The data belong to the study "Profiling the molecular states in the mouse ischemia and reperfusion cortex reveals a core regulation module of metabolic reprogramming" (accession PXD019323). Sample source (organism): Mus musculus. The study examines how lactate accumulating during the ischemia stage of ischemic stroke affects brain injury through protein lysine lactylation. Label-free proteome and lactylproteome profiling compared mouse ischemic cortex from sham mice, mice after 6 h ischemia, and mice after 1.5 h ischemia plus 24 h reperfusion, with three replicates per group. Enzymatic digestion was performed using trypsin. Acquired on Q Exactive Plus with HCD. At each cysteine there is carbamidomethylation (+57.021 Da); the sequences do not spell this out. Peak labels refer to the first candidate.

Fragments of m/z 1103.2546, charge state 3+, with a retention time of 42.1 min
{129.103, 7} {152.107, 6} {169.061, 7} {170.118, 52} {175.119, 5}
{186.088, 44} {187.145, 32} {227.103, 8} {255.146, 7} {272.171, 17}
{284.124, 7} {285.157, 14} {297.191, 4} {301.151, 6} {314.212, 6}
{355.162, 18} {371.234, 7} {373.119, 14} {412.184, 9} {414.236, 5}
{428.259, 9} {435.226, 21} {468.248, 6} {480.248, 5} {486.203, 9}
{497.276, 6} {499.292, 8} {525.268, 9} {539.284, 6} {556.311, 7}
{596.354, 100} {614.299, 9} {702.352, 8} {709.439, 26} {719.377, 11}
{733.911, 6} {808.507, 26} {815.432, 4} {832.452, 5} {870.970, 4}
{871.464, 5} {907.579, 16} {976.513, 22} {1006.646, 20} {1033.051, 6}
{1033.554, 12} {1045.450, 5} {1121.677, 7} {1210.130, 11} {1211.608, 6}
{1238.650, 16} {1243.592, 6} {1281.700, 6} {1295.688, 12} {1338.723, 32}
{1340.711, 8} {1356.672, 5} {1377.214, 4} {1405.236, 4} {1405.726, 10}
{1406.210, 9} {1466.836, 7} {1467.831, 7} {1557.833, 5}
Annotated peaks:
* 175.12 = y(1)
* 272.17 = y(2)
* 371.23 = y(3)
* 428.26 = y(4)
* 596.35 = y(6)
* 709.44 = y(7)
* 808.51 = y(8)
* 907.58 = y(9)
* 1006.65 = y(10)
* 1121.68 = y(11)
* 1281.70 = y(12)
* 1338.72 = y(13)
* 1466.84 = y(14)
* 733.91 = y(14)++
* 976.51 = y(18)++
* 1033.05 = y(19)++
* 1210.13 = y(22)++
* 1238.65 = y(23)++
* 186.09 = b(2)
* 285.16 = b(3)
* 499.29 = b(4)
* 556.31 = b(5)
* 719.38 = b(6)
* 832.45 = b(7)
* 1356.67 = b(24)++
* 1405.24 = b(25)++
* 255.15 = y(2)-NH3
* 169.06 = b(2)-NH3
* 539.28 = b(5)-NH3
* 702.35 = b(6)-NH3
* 815.43 = b(7)-NH3
* 871.46 = b(8)-H2O
* 227.10 = internal PE
* 284.12 = internal GPE
* 355.16 = internal PEQ
* 373.12 = internal PDC
* 412.18 = internal GPEQ
* 435.23 = internal K[hydroxyisobutyryl]GY
* 468.25 = internal PEQL
* 486.20 = internal LPDC
* 614.30 = internal PDCLK
* 1033.55 = y(19)++ iso1
* 1405.73 = b(25)++ iso1
* 1467.83 = y(14) iso1
Top hit: ANVK[hydroxyisobutyryl]GYLGPEQLPDCLKGCDVVVIPAGVPR [high]
Molecular formula: C146H239N39O44S2 | Precursor mass error: +9.5 ppm | Explained intensity: 75% | Bond coverage: 23 of 29 | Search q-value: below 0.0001 | Protein: Malate dehydrogenase, mitochondrial (Mdh2, P08249) | Measured neutral mass: 3306.742 Da | Residues whose order the peaks leave open: A1-N2, P9-Q11, P13-L16